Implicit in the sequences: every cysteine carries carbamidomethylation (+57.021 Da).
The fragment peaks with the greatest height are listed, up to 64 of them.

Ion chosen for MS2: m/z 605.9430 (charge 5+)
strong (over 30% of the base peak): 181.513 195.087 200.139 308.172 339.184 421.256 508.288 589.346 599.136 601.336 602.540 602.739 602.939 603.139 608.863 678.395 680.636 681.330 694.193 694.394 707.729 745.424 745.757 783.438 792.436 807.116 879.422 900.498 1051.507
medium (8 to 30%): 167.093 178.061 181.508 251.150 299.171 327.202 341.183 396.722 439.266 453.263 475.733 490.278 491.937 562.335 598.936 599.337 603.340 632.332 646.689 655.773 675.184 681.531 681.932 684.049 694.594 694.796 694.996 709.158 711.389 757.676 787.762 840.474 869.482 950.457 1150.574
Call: GHLLSVANLALHPTKPILVTASDDKTWK
Chance of being right: 0.99
Mods: none
Molecular formula: C138H225N37O39
Calculated mass: 3024.6760 Da
Matched intensity: 58%
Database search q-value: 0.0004
Order taken from the database: G1-H2, L11-H12, P13-K15, P16-I17, S22-D23, K25-K28
Labelled peaks: y4 = 562.335, y5^2+ +D = 339.184, y7 +SD = 879.422, y8 +A = 950.457, y8^2+ = 475.733, y9 +T = 1051.507, y10 +V = 1150.574, y11^2+ +L = 632.332, y13^3+ +PI = 491.937, y16^2+ +PTK = 900.498, y18^3+ +LH = 684.049, y19^3+ +A = 707.729, y21^3+ +NL = 783.438, y22^3+ +A = 807.116, b2 +GH = 195.087, b3 +L = 308.172, b4 +L = 421.256, b5 +S = 508.288, b7 +VA = 678.395, b8 +N = 792.436, b8^2+ = 396.722, b9^2+ +L = 453.263, b5-H2O = 490.278, b6-H2O = 589.346, a2 = 167.093, precursor-NH3^5+ = 602.540, internal-HL = 251.150, internal-ANL = 299.171, internal-PTK = 327.202, precursor-NH3^5+ iso1 = 602.739, precursor-NH3^5+ iso2 = 602.939, precursor-NH3^5+ iso3 = 603.139

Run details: Organism: Chlamydomonas reinhardtii. Deciliated cilia cross-linked in situ with 1 mM DSSO, acetone precipitated, reduced, alkylated, digested with trypsin/LysC, C18 desalted, fractionated by Superdex 30 size exclusion chromatography; Orbitrap Eclipse LC-MS with FAIMS at several compensation voltages. Sample details: strain: CC-4422 (dhc1b-3, mt+); genotype: dhc1b-3 temperature-sensitive dynein-2 heavy chain mutant; material: cilia; treatment: 34 °C for 10 hours, in situ DSSO cross-linking; medium: Tris-acetate-phosphate (TAP); extract: DSSO cross-linked peptides, size exclusion chromatography fraction; fraction: SEC A4. Protein cleavage by trypsin. Instrument of acquisition: Orbitrap Eclipse.